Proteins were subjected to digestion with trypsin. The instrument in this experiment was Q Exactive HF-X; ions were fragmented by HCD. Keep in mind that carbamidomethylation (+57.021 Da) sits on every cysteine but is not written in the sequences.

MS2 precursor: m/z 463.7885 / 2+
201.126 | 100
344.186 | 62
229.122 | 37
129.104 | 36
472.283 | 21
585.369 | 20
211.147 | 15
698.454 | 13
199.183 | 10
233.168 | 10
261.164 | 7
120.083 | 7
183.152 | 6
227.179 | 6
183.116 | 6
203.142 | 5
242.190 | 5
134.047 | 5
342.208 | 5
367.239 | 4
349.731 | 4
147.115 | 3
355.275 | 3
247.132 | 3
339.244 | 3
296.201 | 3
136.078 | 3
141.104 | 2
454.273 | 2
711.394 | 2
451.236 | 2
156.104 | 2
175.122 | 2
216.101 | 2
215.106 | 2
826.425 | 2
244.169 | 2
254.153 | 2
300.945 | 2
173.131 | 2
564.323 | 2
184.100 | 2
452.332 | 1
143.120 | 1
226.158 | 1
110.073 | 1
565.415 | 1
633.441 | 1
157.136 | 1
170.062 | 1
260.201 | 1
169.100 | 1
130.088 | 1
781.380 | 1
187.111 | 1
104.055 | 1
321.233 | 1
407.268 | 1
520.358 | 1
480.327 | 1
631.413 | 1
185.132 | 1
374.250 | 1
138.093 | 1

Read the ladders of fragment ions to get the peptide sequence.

In neutral form, the 2+ precursor at m/z 463.7885 has a mass of 925.562 Da.

y series read C-terminus first; origin at water plus a proton (19.018):
y1 134.047: +115.029 = D
y2 247.132: +113.085 = L/I
y3 344.186: +97.054 = P
y4 472.283: +128.097 = K
y5 585.369: +113.086 = L/I
y6 698.454: +113.085 = L/I
What remains between the final y ion and the whole peptide (MH+)? 228.12 = a mass that would fit D + L/I, or E + V

b ladder, starting at 1.007 for a proton, read from the N-terminus:
b2 229.122: +228.115 = a mass that would fit D + L/I, or E + V
b3 342.208: +113.086 = L/I

So far the sequence reads {228.115}LLKPLD, with masses in place of the unread parts. I and L are not distinguished.

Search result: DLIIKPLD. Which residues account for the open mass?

The gap of 228.115 is DL, calculated 228.111.
Its calculated mass is 925.548 Da, and the precursor gives 925.562.

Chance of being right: 99%
Peak identities: y1 at 134.047; y2 at 247.132; y3 at 344.186; y4 at 472.283; y5 at 585.369; y6 at 698.454; y6^2 at 349.731; b2 at 229.122; b3 at 342.208; y4-H2O at 454.273; a2 at 201.126; internal PL-CO at 183.152; internal LI-CO at 199.183; internal PL at 211.147; internal KP at 226.158; internal LI at 227.179; internal IK at 242.190; internal IKP at 339.244; internal IIK at 355.275; internal IIKP at 452.332